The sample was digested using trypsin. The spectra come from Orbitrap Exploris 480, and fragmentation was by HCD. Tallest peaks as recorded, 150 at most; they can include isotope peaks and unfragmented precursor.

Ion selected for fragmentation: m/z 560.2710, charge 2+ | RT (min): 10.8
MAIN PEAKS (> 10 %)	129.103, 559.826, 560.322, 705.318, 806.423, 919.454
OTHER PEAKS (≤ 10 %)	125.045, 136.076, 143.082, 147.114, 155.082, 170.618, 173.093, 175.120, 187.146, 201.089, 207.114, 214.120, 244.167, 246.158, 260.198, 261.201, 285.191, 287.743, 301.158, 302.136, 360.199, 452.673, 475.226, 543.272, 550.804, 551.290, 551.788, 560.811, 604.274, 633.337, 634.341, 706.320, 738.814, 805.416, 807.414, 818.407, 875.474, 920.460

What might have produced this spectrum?
AETLTEDGQR (99%)

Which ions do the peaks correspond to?
  173.09 a2
  175.12 y1
  201.09 b2
  302.14 b3
  360.20 y3
  475.23 y4
  604.27 y5
  705.32 y6
  706.32 y6 iso1
  818.41 y7
  919.45 y8
  920.46 y8 iso1